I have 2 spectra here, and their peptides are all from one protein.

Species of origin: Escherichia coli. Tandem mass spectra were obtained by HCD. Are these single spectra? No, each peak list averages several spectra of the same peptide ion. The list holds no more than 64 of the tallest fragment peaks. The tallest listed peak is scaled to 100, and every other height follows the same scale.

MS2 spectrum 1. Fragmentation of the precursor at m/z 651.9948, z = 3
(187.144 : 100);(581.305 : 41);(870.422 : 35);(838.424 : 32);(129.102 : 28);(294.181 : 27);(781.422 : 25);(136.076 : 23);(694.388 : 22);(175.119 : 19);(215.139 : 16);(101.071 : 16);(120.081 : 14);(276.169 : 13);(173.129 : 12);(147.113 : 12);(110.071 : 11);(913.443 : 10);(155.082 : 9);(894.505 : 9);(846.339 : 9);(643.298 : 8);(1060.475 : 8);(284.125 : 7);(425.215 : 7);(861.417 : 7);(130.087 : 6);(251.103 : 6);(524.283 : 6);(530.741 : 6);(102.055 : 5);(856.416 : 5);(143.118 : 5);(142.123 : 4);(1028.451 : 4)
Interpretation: TIGTRPDN(+0.98)GM(+15.99)LSLGVSYR (confident)
Labelled peaks:
m/z 136.076: immonium Y
m/z 175.119: y1
m/z 187.144: a2
m/z 215.139: b2
m/z 251.103: int(SY)
m/z 425.215: y3
m/z 524.283: y4
m/z 530.741: b10^2
m/z 581.305: y5
m/z 694.388: y6
m/z 781.422: y7
m/z 838.424: y16-CH4SO^2
m/z 856.416: b8
m/z 861.417: y16-H2O^2
m/z 870.422: y16^2
m/z 894.505: y8
m/z 913.443: b9
m/z 1060.475: b10

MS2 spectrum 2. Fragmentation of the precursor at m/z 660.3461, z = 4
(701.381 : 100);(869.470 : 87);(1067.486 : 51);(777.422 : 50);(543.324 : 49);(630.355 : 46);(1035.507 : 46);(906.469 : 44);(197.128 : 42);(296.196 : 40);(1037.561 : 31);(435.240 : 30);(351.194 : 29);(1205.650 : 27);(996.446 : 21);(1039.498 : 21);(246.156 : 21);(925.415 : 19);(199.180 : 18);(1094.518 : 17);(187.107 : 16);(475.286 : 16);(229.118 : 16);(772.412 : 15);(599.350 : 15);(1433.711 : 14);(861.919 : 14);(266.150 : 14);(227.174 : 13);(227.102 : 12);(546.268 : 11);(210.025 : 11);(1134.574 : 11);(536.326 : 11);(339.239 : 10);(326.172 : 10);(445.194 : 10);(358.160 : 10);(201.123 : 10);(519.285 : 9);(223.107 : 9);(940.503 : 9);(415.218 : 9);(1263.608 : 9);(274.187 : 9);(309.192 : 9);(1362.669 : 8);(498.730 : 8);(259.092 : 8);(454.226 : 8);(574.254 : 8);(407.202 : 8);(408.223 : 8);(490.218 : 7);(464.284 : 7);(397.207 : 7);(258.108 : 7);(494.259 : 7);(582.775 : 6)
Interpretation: SYRFGQGEAAPVVAPAPAPAPEVQTK (confident)
Labelled peaks:
m/z 197.128: int(PV)
m/z 201.123: int(EV-CO)
m/z 223.107: a2
m/z 227.102: int(PE)
m/z 229.118: int(EV)
m/z 258.108: int(GEA)
m/z 266.150: int(PAP)
m/z 296.196: int(PVV)
m/z 326.172: int(PEV)
m/z 351.194: y6^2
m/z 397.207: int(APEV)
m/z 407.202: b3
m/z 435.240: y8^2
m/z 454.226: int(PEVQ)
m/z 464.284: int(PVVAP)
m/z 475.286: y4
m/z 490.218: b9-NH3^2
m/z 494.259: int(PAPEV)
m/z 498.730: b9^2
m/z 519.285: y10^2
m/z 574.254: b11-NH3^2
m/z 582.775: b11^2
m/z 701.381: y6
m/z 772.412: y7
m/z 869.470: y8
m/z 925.415: b8
m/z 940.503: y9
m/z 996.446: b9
m/z 1037.561: y10
m/z 1039.498: a10
m/z 1067.486: b10
m/z 1205.650: y12
m/z 1263.608: b12
m/z 1362.669: b13
m/z 1433.711: b14

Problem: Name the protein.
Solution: Outer membrane protein A (ompA, P0A910).

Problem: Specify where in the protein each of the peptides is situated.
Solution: TIGTRPDNGMLSLGVSYR (173-190), SYRFGQGEAAPVVAPAPAPAPEVQTK (188-213).

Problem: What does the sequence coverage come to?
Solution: The sequence coverage is 41 of 346 residues, equal to 12%.